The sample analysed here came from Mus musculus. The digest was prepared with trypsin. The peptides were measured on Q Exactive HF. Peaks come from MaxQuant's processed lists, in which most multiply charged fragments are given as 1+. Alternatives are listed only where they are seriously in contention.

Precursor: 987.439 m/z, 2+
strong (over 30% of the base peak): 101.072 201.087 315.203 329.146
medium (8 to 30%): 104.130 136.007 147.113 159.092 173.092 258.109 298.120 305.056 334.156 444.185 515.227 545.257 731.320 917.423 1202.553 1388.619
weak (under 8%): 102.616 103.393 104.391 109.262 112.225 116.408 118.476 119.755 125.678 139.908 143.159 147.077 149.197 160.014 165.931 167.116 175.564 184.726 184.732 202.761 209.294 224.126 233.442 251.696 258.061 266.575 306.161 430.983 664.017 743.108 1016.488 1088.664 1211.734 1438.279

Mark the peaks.
101.072 (imm Q); 147.113 (y1); 159.092 (imm W); 173.092 (a2); 201.087 (b2); 258.109 (EQ internal); 315.203 (y3); 329.146 (b3); 444.185 (EQW internal); 515.227 (b4); 545.257 (y5); 731.320 (y7); 917.423 (y9); 1016.488 (y10); 1202.553 (y12); 1388.619 (y14)

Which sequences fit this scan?
AEQWADAADVSVADDDPAK - near certain, 99%